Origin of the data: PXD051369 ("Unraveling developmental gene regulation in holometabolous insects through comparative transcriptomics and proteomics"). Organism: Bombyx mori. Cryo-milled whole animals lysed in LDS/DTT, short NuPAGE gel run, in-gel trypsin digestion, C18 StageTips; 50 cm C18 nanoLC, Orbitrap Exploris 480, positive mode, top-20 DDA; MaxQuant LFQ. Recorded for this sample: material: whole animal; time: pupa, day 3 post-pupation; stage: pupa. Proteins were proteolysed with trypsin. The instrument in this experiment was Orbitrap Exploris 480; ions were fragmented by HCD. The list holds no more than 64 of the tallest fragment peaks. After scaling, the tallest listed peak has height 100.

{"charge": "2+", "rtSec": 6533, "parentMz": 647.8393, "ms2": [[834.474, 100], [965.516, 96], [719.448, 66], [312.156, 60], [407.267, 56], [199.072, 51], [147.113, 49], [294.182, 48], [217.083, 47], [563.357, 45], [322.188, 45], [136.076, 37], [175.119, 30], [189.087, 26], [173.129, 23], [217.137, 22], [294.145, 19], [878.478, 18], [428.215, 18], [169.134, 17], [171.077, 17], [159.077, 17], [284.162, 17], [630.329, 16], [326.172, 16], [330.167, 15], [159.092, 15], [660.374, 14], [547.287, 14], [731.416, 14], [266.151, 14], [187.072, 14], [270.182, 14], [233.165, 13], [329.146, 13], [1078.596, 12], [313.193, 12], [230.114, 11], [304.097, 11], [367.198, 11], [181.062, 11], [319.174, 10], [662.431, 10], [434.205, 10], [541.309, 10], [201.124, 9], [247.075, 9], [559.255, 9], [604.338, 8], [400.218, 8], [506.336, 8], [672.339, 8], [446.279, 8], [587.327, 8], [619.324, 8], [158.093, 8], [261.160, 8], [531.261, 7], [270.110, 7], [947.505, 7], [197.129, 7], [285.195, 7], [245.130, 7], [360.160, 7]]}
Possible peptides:
#1 ESIMDGVGVLFK: secure, 99%
PTMs: none | Elemental formula: C58H95N13O18S | Calculated monoisotopic mass: 1293.6639 Da | Error: +0.1 ppm | Explained intensity: 59% | Neutral mass: 1293.664 Da
Peak annotations: y1+ at 147.11; y2+ at 294.18; y3+ at 407.27; y4+ at 506.34; y5+ at 563.36; y6+ at 662.43; y7+ at 719.45; y8+ at 834.47; y9+ at 965.52; y10+ at 1078.60; b2+ at 217.08; b3+ at 330.17; y9-H2O+ at 947.51; b2-H2O+ at 199.07; b3-H2O+ at 312.16; a2+ at 189.09; int(SI-CO) at 173.13; int(SI) at 201.12; int(LF-CO) at 233.17; int(MD) at 247.08; int(LF) at 261.16; int(GVL) at 270.18; int(MDG) at 304.10; int(DGVG) at 329.15; int(IMD) at 360.16